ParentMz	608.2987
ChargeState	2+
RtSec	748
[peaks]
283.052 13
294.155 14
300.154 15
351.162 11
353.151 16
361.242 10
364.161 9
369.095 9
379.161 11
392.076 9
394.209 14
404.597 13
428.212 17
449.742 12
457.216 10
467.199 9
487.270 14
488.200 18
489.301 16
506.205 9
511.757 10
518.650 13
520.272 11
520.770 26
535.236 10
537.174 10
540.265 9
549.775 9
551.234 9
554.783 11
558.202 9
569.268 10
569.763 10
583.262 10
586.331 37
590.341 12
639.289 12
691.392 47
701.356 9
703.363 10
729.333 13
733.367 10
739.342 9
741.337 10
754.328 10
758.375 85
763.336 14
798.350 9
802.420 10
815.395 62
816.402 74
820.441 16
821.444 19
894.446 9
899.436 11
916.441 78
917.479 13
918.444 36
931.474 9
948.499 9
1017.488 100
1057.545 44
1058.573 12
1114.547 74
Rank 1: TPTTGGDVASGPR (99%)
PTMs: none | Calculated mass: 1214.5891 Da | Precursor mass error: -5.2 ppm | Matched intensity: 39% | Bonds covered: 8 of 12 | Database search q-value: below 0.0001 | Precursor neutral mass: 1214.583 Da
Assignments:
300.154,b3
487.270,y5
586.331,y6
701.356,y7
729.333,b8
758.375,y8
815.395,y9
899.436,y10-17
916.441,y10
1017.488,y11
1114.547,y12

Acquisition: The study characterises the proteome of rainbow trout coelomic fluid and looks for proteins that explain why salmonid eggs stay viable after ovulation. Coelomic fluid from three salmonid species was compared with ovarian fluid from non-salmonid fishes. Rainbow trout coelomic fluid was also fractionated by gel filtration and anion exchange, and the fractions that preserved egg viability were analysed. The protease used was trypsin. Instrument | timsTOF Pro.